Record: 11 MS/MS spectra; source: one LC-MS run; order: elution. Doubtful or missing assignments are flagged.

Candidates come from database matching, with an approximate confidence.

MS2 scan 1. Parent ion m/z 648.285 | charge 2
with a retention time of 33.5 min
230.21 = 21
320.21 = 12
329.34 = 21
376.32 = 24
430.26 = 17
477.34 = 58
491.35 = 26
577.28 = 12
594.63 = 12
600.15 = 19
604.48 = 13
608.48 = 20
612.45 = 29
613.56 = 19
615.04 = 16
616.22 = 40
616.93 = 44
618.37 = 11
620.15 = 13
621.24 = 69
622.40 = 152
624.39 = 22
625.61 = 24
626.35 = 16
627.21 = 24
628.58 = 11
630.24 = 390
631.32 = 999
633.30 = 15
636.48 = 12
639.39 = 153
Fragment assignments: -
Peptide: unassigned

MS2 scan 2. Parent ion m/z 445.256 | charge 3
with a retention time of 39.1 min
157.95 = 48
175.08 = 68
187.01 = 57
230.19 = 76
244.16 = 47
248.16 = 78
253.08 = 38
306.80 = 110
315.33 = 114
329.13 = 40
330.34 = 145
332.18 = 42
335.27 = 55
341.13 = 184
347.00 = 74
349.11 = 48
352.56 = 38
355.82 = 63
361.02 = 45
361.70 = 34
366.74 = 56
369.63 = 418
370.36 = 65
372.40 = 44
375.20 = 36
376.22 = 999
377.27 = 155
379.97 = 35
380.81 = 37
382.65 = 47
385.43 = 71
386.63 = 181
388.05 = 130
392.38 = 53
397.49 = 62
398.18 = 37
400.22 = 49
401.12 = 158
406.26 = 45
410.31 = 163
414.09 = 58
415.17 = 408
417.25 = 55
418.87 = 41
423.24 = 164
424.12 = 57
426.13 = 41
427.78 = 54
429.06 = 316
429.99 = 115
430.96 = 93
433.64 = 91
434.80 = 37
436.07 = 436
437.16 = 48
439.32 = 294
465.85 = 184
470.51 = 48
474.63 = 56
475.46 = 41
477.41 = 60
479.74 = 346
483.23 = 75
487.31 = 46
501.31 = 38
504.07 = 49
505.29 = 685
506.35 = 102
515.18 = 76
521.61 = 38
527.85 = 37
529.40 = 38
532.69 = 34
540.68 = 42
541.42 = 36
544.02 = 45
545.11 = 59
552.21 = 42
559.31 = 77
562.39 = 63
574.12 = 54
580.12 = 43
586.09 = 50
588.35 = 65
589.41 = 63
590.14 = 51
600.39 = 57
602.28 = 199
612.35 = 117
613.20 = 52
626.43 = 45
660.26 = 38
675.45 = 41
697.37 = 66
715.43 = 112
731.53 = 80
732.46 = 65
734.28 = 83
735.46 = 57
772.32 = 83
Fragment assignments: 376.22: y1+, 415.17: y5++ or b5++, 439.32: p-H2O+++, 479.74: b6++ or y6++, 505.29: y2+ or b2+, 602.28: b3+, 715.43: b4+
Peptide: (+229.16)-M(+15.99)QPLNEK(+229.16)
Match probability: 95%
PTMs: a TMT 6/10/11-plex tag on the N-terminus, oxidation on M1 and a TMT 6/10/11-plex tag on K7; Molecular formula: C52[13C]8H102N12[15N]2O17S; Matched intensity: 30%; Protein's organism: Homo sapiens; Order not fixed by the main ion series: M1-P3, N5-E6

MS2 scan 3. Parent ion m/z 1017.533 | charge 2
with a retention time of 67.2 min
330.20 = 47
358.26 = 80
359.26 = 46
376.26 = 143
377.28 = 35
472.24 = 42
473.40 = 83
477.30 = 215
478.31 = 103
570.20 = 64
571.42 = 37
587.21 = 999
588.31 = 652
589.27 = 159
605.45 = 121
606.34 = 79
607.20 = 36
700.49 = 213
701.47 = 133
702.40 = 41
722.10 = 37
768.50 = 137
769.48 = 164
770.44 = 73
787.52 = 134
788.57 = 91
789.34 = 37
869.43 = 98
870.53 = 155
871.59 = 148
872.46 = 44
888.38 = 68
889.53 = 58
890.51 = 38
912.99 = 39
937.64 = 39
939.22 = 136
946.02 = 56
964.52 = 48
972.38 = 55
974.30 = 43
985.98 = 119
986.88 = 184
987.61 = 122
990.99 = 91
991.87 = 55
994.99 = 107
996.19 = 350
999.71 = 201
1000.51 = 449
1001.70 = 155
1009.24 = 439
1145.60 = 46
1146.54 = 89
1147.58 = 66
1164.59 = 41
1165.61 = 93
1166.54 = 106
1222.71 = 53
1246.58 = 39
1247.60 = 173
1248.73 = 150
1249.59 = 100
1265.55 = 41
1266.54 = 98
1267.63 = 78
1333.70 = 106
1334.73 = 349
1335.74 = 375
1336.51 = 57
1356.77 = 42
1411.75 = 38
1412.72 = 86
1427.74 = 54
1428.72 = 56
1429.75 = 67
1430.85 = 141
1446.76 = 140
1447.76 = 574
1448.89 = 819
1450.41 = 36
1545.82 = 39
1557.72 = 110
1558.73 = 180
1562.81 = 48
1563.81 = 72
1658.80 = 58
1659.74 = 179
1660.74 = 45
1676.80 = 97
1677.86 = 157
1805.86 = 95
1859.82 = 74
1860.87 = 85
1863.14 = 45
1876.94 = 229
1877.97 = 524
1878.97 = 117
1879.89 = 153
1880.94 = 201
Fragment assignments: 330.20: a1+, 376.26: y1+, 377.28: y1+ M+1, 472.24: b2+, 477.30: y2+, 570.20: b3-NH3+, 587.21: b3+, 605.45: y3+, 700.49: b4+, 768.50: y4+, 769.48: b5-H2O+, 787.52: b5+, 869.43: y5+, 870.53: b6-H2O+, 888.38: b6+, 1000.51: b7-NH3+, 1001.70: b7-NH3+ M+1, 1145.60: y7+, 1146.54: b8-H2O+, 1164.59: b8+, 1246.58: y8+, 1247.60: b9-H2O+, 1248.73: b9-H2O+ M+1, 1265.55: b9+, 1333.70: y9+, 1411.75: b10-NH3+, 1429.75: y10-NH3+, 1446.76: y10+, 1658.80: y12-NH3+
Peptide: (+229.16)-QNDISTEFTYQTK(+229.16) selected as M+1
Match probability: 95%
PTMs: a TMT 6/10/11-plex tag on the N-terminus and a TMT 6/10/11-plex tag on K13; Molecular formula: C84[13C]8H143N19[15N]2O30; Matched intensity: 30%; Protein's organism: Homo sapiens; Order not fixed by the main ion series: Q1-N2, E7-F8

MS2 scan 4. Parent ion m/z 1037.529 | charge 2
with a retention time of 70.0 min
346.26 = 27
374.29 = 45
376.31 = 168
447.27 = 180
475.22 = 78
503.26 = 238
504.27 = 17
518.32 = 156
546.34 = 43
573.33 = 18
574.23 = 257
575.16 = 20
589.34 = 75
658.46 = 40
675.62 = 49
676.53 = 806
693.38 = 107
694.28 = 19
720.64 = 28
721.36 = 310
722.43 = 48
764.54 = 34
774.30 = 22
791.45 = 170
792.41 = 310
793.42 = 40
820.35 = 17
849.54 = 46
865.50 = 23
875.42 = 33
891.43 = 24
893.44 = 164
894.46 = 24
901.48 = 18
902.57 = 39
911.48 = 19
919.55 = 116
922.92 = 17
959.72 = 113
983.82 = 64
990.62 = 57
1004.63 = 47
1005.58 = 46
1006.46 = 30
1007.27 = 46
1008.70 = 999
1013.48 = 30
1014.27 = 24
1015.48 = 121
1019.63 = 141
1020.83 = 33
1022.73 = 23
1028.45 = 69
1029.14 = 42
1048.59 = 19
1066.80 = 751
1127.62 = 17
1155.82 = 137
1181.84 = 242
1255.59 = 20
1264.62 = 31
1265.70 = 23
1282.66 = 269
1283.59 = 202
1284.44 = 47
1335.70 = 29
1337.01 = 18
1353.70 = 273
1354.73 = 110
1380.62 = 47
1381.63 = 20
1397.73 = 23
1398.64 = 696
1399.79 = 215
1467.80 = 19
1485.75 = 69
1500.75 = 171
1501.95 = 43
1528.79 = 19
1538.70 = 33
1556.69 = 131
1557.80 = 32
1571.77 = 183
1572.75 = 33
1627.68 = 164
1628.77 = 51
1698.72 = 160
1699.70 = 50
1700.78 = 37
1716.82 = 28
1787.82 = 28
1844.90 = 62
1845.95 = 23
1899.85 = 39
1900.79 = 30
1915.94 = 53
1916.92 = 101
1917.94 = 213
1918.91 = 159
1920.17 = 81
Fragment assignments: 346.26: a2+, 374.29: b2+, 376.31: y1+, 447.27: y2+, 475.22: a3+, 503.26: b3+, 504.27: b3+ M+1, 518.32: y3+, 546.34: a4+, 574.23: b4+, 575.16: b4+ M+1, 589.34: y4+, 658.46: y5-H2O+, 676.53: y5+, 693.38: a5+, 721.36: b5+, 722.43: b5+ M+1, 764.54: a6+, 791.45: y6+, 792.41: b6+, 793.42: b6+ M+1, 865.50: a7+, 875.42: b7-H2O+, 893.44: b7+, 901.48: y7-H2O+, 902.57: y7-NH3+, 919.55: y7+, 990.62: b8-H2O+, 1048.59: y8-H2O+, 1066.80: y8+, 1255.59: a10+, 1264.62: y10-H2O+, 1282.66: y10+, 1335.70: y11-H2O+, 1353.70: y11+, 1354.73: y11+ M+1, 1380.62: b11-H2O+, 1398.64: b11+, 1399.79: b11+ M+1, 1485.75: b12+, 1500.75: y12+, 1501.95: y12+ M+1, 1538.70: b13-H2O+, 1556.69: b13+, 1557.80: b13+ M+1, 1571.77: y13+, 1572.75: y13+ M+1, 1627.68: b14+, 1628.77: b14+ M+1, 1698.72: b15+, 1699.70: b15+ M+1, 1787.82: y15+
Peptide: (+229.16)-GSEAFATDFQDSAAAK(+229.16)
Match probability: 99%
PTMs: a TMT 6/10/11-plex tag on the N-terminus and a TMT 6/10/11-plex tag on K16; Molecular formula: C85[13C]8H142N20[15N]2O31; Matched intensity: 66%; Protein's organism: Homo sapiens; Order not fixed by the main ion series: none

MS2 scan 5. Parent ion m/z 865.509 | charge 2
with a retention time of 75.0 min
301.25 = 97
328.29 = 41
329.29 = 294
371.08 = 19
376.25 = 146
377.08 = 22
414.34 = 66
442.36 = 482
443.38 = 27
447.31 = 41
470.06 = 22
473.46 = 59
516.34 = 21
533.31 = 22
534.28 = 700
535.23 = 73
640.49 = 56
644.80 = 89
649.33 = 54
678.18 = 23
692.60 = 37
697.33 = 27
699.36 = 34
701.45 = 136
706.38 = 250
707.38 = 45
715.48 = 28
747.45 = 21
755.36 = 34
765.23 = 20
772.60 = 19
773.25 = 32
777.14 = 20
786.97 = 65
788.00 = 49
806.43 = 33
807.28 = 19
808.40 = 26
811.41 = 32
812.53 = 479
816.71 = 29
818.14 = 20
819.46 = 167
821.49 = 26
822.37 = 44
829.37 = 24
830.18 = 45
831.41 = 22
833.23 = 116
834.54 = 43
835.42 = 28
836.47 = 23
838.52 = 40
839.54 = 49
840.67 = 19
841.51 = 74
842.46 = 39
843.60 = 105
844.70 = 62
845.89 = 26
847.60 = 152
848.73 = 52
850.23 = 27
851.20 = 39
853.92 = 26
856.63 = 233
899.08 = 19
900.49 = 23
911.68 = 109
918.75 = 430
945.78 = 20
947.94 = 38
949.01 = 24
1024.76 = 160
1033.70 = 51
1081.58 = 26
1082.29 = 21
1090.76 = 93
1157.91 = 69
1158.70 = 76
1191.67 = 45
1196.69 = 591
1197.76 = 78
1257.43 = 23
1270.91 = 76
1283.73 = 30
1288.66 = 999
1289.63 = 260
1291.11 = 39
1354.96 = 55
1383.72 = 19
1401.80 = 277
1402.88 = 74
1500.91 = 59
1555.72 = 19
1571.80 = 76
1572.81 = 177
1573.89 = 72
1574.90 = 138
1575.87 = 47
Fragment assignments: 301.25: a1+, 329.29: b1+, 376.25: y1+, 377.08: y1+ M+1, 414.34: a2+, 442.36: b2+, 443.38: b2+ M+1, 447.31: y2+, 516.34: y3-H2O+, 534.28: y3+, 535.23: y3+ M+1, 640.49: b4+, 644.80: y11++, 649.33: y4+, 701.45: y12++, 706.38: y5+, 707.38: y5+ M+1, 812.53: b6+, 819.46: y6+, 856.63: p-H2O++, 900.49: y7-H2O+, 911.68: b7+, 918.75: y7+, 1024.76: b8+, 1033.70: y8+, 1081.58: b9+, 1090.76: y9+, 1191.67: y10+, 1196.69: b10+, 1197.76: b10+ M+1, 1283.73: b11+, 1288.66: y11+, 1289.63: y11+ M+1, 1383.72: y12-H2O+, 1401.80: y12+, 1402.88: y12+ M+1
Peptide: (+229.16)-VLPTGDVIGDSAK(+229.16)
Match probability: 99%
PTMs: a TMT 6/10/11-plex tag on the N-terminus and a TMT 6/10/11-plex tag on K13; Molecular formula: C71[13C]8H134N16[15N]2O24; Matched intensity: 70%; Protein's organism: Homo sapiens; Order not fixed by the main ion series: none

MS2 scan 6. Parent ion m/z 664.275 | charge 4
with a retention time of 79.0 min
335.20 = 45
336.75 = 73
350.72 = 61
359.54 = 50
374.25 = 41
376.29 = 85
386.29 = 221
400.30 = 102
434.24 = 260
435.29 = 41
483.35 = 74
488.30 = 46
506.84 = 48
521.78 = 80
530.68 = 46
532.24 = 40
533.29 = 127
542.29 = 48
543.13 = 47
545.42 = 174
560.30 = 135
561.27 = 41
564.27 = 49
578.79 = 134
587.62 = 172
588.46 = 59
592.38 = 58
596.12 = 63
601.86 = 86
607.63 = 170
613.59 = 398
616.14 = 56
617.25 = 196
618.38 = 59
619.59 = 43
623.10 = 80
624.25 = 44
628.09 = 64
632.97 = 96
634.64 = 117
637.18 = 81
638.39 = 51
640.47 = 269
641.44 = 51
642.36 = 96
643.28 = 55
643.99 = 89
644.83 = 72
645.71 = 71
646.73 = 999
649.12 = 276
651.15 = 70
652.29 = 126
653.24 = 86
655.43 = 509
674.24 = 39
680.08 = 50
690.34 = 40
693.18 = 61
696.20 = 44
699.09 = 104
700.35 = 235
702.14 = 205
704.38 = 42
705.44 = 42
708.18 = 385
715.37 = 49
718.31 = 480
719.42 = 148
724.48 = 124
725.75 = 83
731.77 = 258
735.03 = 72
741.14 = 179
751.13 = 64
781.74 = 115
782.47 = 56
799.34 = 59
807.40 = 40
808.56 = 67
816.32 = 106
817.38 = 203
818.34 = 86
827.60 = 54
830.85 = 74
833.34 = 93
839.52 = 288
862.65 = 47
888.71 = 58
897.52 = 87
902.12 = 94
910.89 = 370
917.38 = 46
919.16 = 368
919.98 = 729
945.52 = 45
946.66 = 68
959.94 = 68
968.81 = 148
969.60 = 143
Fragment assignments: 374.25: b2+, 434.24: y3+, 435.29: y3+ M+1, 532.24: a3+, 533.29: y4+, 560.30: b3+, 561.27: b3+ M+1, 587.62: y10++, 617.25: b4+, 618.38: b4+ M+1, 700.35: b5-H2O+ or y6-H2O+, 718.31: y6+ or b5+, 724.48: y12++, 731.77: b11-H2O++, 781.74: y13++, 799.34: b6-H2O+, 816.32: y7-NH3+, 817.38: b6+ or b12++, 833.34: y7+, 839.52: y14++, 919.16: y15++, 968.81: y16++ or b15++
Peptide: (+229.16)-GSWGTVC(+57.02)DDSWDTSDANVVC(+57.02)R and a calcium ion in place of two protons (+37.947 Da), position not fixed by the fragments
Match probability: 90%
Protein's organism: Homo sapiens

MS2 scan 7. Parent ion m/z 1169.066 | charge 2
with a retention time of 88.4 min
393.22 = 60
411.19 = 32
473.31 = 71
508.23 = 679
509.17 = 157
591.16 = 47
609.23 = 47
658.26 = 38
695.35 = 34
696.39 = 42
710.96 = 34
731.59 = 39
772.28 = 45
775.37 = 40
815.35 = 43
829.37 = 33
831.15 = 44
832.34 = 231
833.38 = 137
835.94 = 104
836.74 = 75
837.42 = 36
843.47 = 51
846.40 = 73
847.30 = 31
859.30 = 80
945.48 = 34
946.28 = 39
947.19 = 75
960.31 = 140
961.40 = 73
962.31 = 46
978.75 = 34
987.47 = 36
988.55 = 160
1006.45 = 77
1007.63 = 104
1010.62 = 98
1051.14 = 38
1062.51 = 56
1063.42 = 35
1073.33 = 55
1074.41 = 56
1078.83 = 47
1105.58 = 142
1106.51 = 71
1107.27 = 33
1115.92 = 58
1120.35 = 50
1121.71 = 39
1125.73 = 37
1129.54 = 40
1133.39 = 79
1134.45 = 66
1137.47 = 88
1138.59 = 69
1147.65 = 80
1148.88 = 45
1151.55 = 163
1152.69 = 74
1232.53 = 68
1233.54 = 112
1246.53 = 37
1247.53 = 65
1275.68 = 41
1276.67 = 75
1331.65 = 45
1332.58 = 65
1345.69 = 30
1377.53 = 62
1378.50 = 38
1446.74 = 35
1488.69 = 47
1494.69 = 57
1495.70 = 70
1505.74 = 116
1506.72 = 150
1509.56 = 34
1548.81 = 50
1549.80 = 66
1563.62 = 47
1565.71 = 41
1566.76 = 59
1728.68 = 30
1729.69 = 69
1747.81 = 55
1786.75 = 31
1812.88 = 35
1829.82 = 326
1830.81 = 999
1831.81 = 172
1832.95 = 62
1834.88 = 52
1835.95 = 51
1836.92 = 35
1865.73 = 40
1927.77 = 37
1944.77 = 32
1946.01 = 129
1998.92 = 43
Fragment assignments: 393.22: b1+, 508.23: b2+, 509.17: b2+ M+1, 609.23: b3+, 772.28: b4+, 775.37: y7+, 832.34: y8+, 833.38: y8+ M+1, 843.47: b5+, 988.55: b6-H2O+, 1006.45: b6+, 1062.51: y10+, 1063.42: y10+ M+1, 1105.58: b7+, 1106.51: b7+ M+1, 1232.53: y12+, 1275.68: b9+, 1331.65: y13+, 1488.69: b11-NH3+, 1494.69: y14+, 1505.74: b11+, 1548.81: y15-NH3+, 1565.71: y15+, 1812.88: y17-NH3+, 1829.82: y17+, 1927.77: y18-NH3+, 1998.92: b17-NH3+
Peptide: (+229.16)-YN(+0.98)TYAYVGLTEGPSPGDFR
Match probability: 99%
PTMs: a TMT 6/10/11-plex tag on the N-terminus and deamidation on N2; Molecular formula: C104[13C]4H154N23[15N]O34; Matched intensity: 35%; Order not fixed by the main ion series: G8-L9, T10-E11, P13-R19

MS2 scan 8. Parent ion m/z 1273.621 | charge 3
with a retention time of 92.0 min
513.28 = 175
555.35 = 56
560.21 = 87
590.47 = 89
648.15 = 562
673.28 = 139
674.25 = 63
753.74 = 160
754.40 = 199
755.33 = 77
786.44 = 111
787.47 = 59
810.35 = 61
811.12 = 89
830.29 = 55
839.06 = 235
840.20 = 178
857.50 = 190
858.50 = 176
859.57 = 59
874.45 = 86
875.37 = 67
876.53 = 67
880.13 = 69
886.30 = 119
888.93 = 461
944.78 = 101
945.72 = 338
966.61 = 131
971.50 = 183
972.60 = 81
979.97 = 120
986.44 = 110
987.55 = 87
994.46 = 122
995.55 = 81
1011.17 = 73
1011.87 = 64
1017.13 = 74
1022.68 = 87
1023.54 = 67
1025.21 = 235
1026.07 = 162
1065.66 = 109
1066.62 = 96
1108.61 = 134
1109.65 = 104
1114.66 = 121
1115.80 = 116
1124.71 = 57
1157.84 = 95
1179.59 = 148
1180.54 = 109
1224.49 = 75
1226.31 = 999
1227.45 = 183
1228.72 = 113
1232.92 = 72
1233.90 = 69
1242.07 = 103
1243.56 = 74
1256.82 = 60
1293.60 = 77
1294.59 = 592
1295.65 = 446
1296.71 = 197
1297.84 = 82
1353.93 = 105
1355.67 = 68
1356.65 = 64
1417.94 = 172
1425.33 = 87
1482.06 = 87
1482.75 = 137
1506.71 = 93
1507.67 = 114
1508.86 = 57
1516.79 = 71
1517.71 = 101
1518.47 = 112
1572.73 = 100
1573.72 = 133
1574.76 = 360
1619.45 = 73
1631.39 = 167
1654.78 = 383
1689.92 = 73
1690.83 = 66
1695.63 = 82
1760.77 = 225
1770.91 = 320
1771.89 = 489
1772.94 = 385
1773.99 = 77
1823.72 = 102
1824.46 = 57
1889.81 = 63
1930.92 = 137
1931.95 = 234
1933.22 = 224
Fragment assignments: 513.28: b3+, 560.21: y4+, 590.47: b10++, 648.15: b11++, 673.28: y5+, 674.25: y5+ M+1, 786.44: y6+, 787.47: y6+ M+1, 810.35: b14++, 839.06: b15++, 857.50: y7+, 971.50: b8+, 972.60: b8+ M+1, 986.44: y8+, 987.55: y8+ M+1, 1022.68: y17++, 1025.21: b18++, 1108.61: b9+, 1109.65: b9+ M+1, 1114.66: y9+, 1179.59: b10+, 1180.54: b10+ M+1, 1294.59: b11+, 1295.65: b11+ M+1, 1355.67: y11+, 1356.65: y11+ M+1, 1482.06: b26++, 1506.71: b13+, 1572.73: y13+, 1573.72: b28++, 1770.91: y15+, 1930.92: y16+
Peptide: (+229.16)-APDAGGC(+57.02)LHADPDLGVLC(+57.02)PTGC(+57.02)QLQEALLQQER
Match probability: 99%
PTMs: a TMT 6/10/11-plex tag on the N-terminus, carbamidomethylation on C7, carbamidomethylation on C18 and carbamidomethylation on C22; Molecular formula: C157[13C]4H261N46[15N]O54S3; Matched intensity: 35%; Protein's organism: Homo sapiens; Order not fixed by the main ion series: A1-D3, A4-L8, P12-D13, P19-T20, G21-C22, Q23-L24, Q30-R33

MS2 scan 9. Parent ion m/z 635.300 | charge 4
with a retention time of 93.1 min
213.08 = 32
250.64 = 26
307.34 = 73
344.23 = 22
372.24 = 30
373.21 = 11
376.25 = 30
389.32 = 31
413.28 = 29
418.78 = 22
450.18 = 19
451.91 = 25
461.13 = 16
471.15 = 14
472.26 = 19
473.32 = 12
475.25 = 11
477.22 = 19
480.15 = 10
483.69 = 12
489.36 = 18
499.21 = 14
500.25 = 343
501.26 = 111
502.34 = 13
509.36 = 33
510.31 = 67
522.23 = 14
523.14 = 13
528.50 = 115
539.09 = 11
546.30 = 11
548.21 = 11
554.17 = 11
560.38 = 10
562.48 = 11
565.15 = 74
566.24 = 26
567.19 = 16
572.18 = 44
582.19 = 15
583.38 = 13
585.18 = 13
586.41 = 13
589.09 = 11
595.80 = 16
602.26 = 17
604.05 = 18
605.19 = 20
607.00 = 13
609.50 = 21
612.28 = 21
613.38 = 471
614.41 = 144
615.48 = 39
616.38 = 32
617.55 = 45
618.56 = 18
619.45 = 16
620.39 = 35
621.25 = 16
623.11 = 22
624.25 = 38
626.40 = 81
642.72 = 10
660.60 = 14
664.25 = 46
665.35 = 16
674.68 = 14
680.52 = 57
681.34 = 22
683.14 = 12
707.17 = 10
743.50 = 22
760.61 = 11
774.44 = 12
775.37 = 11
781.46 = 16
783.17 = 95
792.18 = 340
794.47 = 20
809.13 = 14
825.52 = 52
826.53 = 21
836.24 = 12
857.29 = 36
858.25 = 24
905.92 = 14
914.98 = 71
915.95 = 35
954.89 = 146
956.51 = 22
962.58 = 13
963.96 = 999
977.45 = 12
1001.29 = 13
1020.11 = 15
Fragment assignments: 344.23: a2+, 372.24: b2+, 373.21: b2+ M+1, 500.25: b3+, 501.26: b3+ M+1, 565.15: y4+, 566.24: y4+ M+1, 613.38: b4+, 614.41: b4+ M+1, 664.25: y5+, 665.35: y5+ M+1, 743.50: y12++, 783.17: y13-H2O++ or y13-NH3++, 792.18: y6+ or y13++, 825.52: b6+, 826.53: b6+ M+1, 857.29: y14++, 914.98: y15++, 954.89: y16-NH3++ or y16-H2O++, 956.51: b7+
Peptide: (+229.16)-AAQLPDMPLEELGQQVDC(+57.02)DR with an aluminium ion in place of three protons (+23.958 Da) (unlocalised)
Match probability: 90%
Protein's organism: Homo sapiens

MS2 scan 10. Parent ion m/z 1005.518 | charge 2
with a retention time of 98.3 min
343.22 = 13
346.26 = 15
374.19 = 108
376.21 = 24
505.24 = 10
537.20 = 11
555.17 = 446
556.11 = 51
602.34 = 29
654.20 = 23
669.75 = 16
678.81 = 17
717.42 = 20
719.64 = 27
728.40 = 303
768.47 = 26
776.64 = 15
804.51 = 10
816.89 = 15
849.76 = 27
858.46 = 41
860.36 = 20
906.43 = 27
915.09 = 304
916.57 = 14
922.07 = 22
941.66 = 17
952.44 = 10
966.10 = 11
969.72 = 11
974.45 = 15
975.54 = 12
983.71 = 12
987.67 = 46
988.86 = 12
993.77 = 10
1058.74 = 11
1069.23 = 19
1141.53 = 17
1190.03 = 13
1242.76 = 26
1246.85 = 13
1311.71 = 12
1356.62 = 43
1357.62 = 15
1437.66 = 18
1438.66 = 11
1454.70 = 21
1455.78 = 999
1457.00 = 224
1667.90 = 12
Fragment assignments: 555.17: y4+, 556.11: y4+ M+1, 654.20: y5+, 768.47: y6+, 1242.76: b9+, 1356.62: b10+, 1357.62: b10+ M+1, 1454.70: y12-NH3+, 1455.78: b11+
Peptide: (+229.16)-IPVTDEEQTNVPYIY
Match probability: 90%
PTMs: a TMT 6/10/11-plex tag on the N-terminus; Molecular formula: C89[13C]4H141N18[15N]O30; Matched intensity: 51%; Protein's organism: Homo sapiens; Order not fixed by the main ion series: I1-T9, P12-Y15

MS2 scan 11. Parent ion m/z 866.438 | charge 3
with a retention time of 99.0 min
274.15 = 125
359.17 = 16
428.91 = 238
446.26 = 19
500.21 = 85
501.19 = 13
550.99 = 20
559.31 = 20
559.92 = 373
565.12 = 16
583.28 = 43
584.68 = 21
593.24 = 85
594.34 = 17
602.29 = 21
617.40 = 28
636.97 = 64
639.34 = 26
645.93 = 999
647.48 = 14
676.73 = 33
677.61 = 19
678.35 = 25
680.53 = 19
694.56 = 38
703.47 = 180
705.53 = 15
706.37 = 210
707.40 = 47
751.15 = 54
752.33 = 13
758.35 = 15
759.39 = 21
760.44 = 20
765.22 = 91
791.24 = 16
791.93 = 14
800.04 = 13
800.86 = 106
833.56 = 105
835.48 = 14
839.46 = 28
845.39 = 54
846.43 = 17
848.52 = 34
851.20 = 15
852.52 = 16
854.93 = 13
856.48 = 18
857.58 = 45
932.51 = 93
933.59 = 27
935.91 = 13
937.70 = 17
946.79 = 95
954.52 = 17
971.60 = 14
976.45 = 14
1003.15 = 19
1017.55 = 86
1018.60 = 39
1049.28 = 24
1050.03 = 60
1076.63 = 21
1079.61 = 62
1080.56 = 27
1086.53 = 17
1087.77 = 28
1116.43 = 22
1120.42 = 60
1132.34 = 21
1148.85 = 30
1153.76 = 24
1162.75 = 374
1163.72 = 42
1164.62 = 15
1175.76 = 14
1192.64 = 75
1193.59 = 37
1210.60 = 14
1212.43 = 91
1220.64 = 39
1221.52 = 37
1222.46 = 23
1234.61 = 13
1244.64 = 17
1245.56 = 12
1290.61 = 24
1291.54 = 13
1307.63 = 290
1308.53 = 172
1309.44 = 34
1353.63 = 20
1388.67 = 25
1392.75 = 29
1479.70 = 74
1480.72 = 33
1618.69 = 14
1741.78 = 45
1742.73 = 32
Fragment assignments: 274.15: y2+, 428.91: y7++, 500.21: y4+, 501.19: y4+ M+1, 559.92: y9++, 593.24: b3+, 594.34: b3+ M+1, 617.40: y10++, 636.97: y11-H2O++, 639.34: y5-NH3+, 645.93: y11++, 678.35: a4+, 703.47: y12++, 706.37: b4+, 707.40: b4+ M+1, 833.56: y14++, 839.46: y7-NH3+, 932.51: b6+, 933.59: b6+ M+1, 946.79: y16++, 1076.63: y18++, 1079.61: b7+, 1080.56: b7+ M+1, 1162.75: b18++, 1192.64: b8+, 1193.59: b8+ M+1, 1212.43: b19++, 1307.63: b9+, 1308.53: b9+ M+1, 1479.70: b11+, 1480.72: b11+ M+1, 1741.78: b13+, 1742.73: b13+ M+1
Peptide: (+229.16)-ESFLPEFIN(+0.98)GDFDSIRPEVR
Match probability: 99%
PTMs: a TMT 6/10/11-plex tag on the N-terminus and deamidation on N9; Molecular formula: C115[13C]4H178N27[15N]O37; Matched intensity: 70%; Protein's organism: Homo sapiens; Order not fixed by the main ion series: E1-S2, P5-E6, F12-D13, S14-R16, P17-E18

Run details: Sample: Homo sapiens. Exploratory study of the host proteome in bronchoalveolar lavage fluid supernatant from tuberculosis patients, comparing active pretreatment TB cases with clinically cured patients at the end of standard 6-month therapy (one of whom later relapsed). All ten patient samples were multiplexed in a single TMT 10-plex set and fractionated into 10 fractions before LC-MS. Conditions of this sample: material: bronchoalveolar lavage fluid supernatant; mixed groups: active TB pretreatment and end of treatment in one TMT set; extract: albumin and IgG depleted, C18 StageTip fractionated peptides; fraction: fraction 3. Peptides were generated by digestion with trypsin. The peptide ions were fragmented by CID; the mass spectrometer was Orbitrap Fusion Lumos. Fragment masses are of low resolution, good to about 0.5 m/z.